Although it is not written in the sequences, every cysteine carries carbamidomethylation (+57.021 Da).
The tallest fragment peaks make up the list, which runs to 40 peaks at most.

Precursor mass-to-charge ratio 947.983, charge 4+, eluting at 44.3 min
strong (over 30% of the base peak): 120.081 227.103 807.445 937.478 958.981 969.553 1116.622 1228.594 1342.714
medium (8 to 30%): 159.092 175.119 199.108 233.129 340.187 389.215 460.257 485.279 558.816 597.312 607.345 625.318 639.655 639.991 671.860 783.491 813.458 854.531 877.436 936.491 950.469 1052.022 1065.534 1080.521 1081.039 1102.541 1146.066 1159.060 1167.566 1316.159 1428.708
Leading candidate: GVFRPLLADFPELSSGWPYGK[Carbamyl]SIYEEPLHAVDR, probability 85%
Formula: C176H258N44O50 | Theoretical neutral mass: 3787.8998 Da | Bond coverage: 19 of 32 | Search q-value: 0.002 | Protein: Myofilin (ANN_18569, A0ABQ8SQC6) | Position in protein: 48-80 | Measured neutral mass: 3787.903 Da | Stretches of unproven order: G1-L7, P18-K21, S22-I23, P27-L28, V31-D32
Interpreted peaks: imm. F at 120.081, imm. W at 159.092, y1+ at 175.119, internal PE-CO at 199.108, internal PE at 227.103, internal PEL at 340.187, y3+ at 389.215, y4+ at 460.257, b9++ at 485.279, b10++ at 558.816, y5+ at 597.312, b11++ at 607.345, y16+++ at 639.655, y16+++ 13C at 639.991, b12++ at 671.860, b7+ at 783.491, y7+ at 807.445, b8+ at 854.531, y8+ at 936.491, y16-NH3++ at 950.469, y16++ at 958.981, b9+ at 969.553, y17++ at 1052.022, y9+ at 1065.534, y18++ at 1080.521, b10+ at 1116.622, y20-NH3++ at 1159.060, y20++ at 1167.566, y10+ at 1228.594, b12+ at 1342.714, y12+ at 1428.708

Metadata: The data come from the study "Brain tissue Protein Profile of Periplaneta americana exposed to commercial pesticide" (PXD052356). Source species: Periplaneta americana. Sample details: material: brain tissue; treatment: commercial pesticide (Laxman Rekha). Digestion was done with trypsin. How were the spectra acquired? On Q Exactive, using HCD.